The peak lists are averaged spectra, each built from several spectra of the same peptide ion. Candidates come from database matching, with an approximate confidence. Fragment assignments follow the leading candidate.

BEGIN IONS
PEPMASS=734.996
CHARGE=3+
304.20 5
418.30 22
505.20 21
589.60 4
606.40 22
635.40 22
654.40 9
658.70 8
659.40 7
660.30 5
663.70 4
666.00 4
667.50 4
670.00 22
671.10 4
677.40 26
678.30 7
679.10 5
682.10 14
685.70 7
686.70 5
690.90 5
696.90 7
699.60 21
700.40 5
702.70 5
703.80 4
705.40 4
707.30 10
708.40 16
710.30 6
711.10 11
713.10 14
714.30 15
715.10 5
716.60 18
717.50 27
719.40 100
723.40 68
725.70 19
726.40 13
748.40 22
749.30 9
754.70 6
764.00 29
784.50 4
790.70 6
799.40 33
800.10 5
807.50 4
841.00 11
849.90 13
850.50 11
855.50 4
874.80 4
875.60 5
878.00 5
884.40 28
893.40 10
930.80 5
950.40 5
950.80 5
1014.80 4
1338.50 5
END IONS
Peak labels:
y2	304.20
y3	418.30
y4	505.20
y5	606.40
y6	677.40
y7	748.40
y11(2+)	589.60
y16(2+)	875.60
b6	654.40
b11(2+)	635.40
b14(2+)	764.00
b15(2+)	799.40
b16(2+)	849.90
b17(2+)	893.40
b18(2+)	950.40
y6-18	659.40
b12-18(2+)	670.00
b13-18(2+)	719.40
b16-18(2+)	841.00
b17-18(2+)	884.40
y6 iso1	678.30
y7 iso1	749.30
Sequence: NPIEEANEENESVAATSNER
Estimated confidence: 90%
Mods: none; Chemical formula: C87H139N27O40; Matched intensity: 52%; From protein: Maintenance of telomere capping protein 1 (SPCC1322.09, O94548); Position in protein: 68-87; Organism: Schizosaccharomyces pombe; Order taken from the database: N1-E4, E5-A6, N7-E9, N10-E11, S12-V13, E19-R20

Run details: Material from Schizosaccharomyces pombe was analysed. Fragmentation by CID. Fragment m/z values are accurate only to about 0.5.